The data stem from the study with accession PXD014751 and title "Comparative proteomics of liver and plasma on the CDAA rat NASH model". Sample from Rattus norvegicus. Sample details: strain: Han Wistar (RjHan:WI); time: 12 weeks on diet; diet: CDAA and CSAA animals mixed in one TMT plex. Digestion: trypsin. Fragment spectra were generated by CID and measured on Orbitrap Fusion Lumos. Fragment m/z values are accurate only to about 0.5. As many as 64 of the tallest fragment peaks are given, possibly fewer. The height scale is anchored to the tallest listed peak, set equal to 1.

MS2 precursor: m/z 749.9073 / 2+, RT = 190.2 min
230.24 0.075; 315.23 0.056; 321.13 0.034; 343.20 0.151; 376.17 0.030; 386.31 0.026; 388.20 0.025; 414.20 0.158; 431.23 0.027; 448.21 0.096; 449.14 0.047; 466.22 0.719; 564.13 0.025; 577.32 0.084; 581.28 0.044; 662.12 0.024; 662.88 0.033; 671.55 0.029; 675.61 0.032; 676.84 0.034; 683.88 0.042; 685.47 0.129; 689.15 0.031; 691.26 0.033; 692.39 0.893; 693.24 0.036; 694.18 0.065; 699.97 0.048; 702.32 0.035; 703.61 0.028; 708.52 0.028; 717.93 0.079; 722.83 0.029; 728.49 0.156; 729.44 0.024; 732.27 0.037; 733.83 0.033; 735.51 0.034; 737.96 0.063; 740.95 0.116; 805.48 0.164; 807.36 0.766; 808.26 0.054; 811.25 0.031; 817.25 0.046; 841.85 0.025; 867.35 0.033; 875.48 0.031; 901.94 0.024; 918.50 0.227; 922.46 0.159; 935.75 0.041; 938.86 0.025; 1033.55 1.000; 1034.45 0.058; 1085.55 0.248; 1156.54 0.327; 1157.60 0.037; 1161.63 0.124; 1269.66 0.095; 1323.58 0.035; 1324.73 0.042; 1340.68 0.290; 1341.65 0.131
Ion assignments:
466.22  y3 +QYR
581.28  y4 +D
807.36  y6 +IL
922.46  y7 +D
1085.55  y8 +Y
1156.54  y9 +A
343.20  b1 +[TMT6plex]-L
414.20  b2 +A
577.32  b3 +Y
692.39  b4 +D
805.48  b5 +I
918.50  b6 +L
1033.55  b7 +D
1161.63  b8 +Q
1324.73  b9 +Y
321.13  y2-NH3
448.21  y3-H2O
564.13  y4-NH3
315.23  a1
386.31  a2
740.95  prec-H2O++
693.24  b4 iso1
808.26  y6 iso1
1034.45  b7 iso1
1157.60  y9 iso1
Matches:
  [TMT6plex]-LAYDILDQYR [firm, 99%]
Elemental formula: C66[13C]4H108N15[15N]O20
Theoretical neutral mass: 1497.8030 Da
Mass error: -2.0 ppm
Share of listed intensity explained: 73%
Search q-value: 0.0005
Organism: Rattus norvegicus
Termini: one end was not made by the enzyme
Residues whose order the peaks leave open: none